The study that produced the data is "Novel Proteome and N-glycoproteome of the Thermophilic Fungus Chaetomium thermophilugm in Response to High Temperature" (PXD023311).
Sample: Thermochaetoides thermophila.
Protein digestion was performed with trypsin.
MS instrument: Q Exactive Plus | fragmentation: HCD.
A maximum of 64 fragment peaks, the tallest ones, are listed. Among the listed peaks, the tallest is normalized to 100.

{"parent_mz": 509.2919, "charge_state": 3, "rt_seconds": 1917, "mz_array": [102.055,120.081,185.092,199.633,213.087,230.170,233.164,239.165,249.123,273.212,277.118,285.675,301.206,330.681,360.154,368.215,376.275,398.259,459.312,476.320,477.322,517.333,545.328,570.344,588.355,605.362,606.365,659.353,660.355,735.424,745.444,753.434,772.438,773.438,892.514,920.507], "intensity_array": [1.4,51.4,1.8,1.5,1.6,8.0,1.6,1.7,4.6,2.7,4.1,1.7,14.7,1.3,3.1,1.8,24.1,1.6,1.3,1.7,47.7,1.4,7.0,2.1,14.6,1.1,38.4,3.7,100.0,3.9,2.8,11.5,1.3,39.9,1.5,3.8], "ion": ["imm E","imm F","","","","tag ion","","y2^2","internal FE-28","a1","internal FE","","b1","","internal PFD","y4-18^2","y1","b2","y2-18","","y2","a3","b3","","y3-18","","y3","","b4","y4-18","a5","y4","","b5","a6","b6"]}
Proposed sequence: [+229.1629]-APFDLFETK[+229.1629] (prob. 0.99)
PTMs: a TMT 6/10/11-plex tag on the N-terminus and a TMT 6/10/11-plex tag on K9; Formula: C67[13C]8H114N12[15N]2O19; Theoretical neutral mass: 1524.8594 Da; Precursor error: -3.6 ppm; Matched intensity: 95%; Cleavages seen: 8 of 8; Protein match: Heat shock protein hsp90-like protein (CTHT_0068330, G0SH15); Protein positions: 328-336